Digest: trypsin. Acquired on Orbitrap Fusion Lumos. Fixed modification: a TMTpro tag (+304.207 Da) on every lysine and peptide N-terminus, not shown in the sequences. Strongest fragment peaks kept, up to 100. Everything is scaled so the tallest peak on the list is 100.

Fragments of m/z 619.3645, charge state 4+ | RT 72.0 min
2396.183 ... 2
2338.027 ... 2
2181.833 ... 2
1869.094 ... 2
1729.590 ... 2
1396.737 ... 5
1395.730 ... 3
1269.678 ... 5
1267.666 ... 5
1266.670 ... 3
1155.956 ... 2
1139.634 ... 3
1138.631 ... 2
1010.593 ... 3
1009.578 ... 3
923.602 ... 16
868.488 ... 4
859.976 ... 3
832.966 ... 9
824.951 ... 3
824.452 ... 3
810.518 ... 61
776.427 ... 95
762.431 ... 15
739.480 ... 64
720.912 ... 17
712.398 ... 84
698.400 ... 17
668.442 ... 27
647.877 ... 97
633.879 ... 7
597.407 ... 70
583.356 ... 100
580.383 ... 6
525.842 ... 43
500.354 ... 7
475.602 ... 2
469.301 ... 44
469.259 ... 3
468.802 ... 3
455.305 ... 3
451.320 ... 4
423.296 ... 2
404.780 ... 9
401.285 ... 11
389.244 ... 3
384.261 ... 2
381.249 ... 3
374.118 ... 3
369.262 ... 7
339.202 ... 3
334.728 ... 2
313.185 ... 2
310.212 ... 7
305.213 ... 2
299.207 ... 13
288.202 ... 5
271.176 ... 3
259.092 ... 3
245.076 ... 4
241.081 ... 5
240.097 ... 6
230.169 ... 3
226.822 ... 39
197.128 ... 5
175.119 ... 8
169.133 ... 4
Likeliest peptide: KAEIDEEQLAAAPVIIR
Confidence in the match: confident
Next best: none found
Mods: only the fixed ones | Mass error: -4.5 ppm | Bond coverage: 16 of 16 | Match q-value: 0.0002 | Measured neutral mass: 2473.429 Da
Fragment matches: [(169.133, "int(PV-CO)"), (175.119, "y(1)"), (197.128, "int(PV)"), (241.081, "int(EE-H2O)"), (245.076, "int(DE)"), (259.092, "int(EE)"), (271.176, "y(2)-NH3"), (288.202, "y(2)"), (299.207, "y(5)++"), (305.213, "tag ion"), (310.212, "int(PVI)"), (313.185, "int(QLA)"), (334.728, "y(6)++"), (339.202, "int(AAPV)"), (369.262, "b(1)++"), (374.118, "int(DEE)"), (381.249, "int(APVI)"), (384.261, "y(3)-NH3"), (401.285, "y(3)"), (404.780, "b(2)++"), (423.296, "int(PVII)"), (469.301, "b(3)++"), (500.354, "y(4)"), (525.842, "b(4)++"), (580.383, "y(5)-NH3"), (583.356, "b(5)++"), (597.407, "y(5)"), (647.877, "b(6)++"), (668.442, "y(6)"), (712.398, "b(7)++"), (739.480, "y(7)"), (776.427, "b(8)++"), (810.518, "y(8)"), (824.452, "b(9)-NH3++"), (824.951, "y(15)-H2O++"), (832.966, "b(9)++"), (859.976, "b(10)-NH3++"), (868.488, "b(10)++"), (923.602, "y(9)")]